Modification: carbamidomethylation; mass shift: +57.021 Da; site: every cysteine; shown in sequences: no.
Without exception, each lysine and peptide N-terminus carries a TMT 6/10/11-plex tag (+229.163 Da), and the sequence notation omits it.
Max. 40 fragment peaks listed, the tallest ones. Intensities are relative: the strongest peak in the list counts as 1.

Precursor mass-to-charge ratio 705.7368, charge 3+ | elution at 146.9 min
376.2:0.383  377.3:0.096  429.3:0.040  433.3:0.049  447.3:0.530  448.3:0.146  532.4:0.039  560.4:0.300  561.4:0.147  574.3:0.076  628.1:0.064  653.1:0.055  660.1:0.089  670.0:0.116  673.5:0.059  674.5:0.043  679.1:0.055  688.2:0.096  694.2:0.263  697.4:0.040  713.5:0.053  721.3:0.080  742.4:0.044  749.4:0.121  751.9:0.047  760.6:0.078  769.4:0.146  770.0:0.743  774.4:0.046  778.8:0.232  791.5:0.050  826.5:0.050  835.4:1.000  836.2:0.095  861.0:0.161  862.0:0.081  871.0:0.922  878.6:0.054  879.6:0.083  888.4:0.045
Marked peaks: 376.2 -> y1; 377.3 -> y1 M+1; 429.3 -> y2-H2O; 447.3 -> y2; 448.3 -> y2 M+1; 532.4 -> y8++; 560.4 -> y3; 561.4 -> y3 M+1; 628.1 -> b10++; 673.5 -> y4; 760.6 -> y5; 769.4 -> b13-H2O++; 778.8 -> b13++; 791.5 -> b5; 835.4 -> b14++; 878.6 -> b6
Sequence: IITYASSSDSTSLLAK - very high
Molecular formula: C88[13C]8H161N19[15N]2O31; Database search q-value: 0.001; Precursor neutral mass: 2114.189 Da; Order not shown by the fragments: I1-A5, D9-S10

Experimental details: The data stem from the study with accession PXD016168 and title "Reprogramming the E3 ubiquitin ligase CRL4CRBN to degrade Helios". Origin (species): Homo sapiens. Conditions of this sample: run type: fraction series; strain: Jurkat; material: cells; health: T-cell acute lymphoblastic leukemia cell line; time: 4 hours; tmt channels: vehicle (DMSO) x3, ALV1 1 µM, ALV2 1 µM; fraction: 10. Digestion protease: trypsin. Spectra were acquired by CID fragmentation; the instrument was Orbitrap Fusion Lumos. Expect fragment mass errors of up to 0.5 m/z.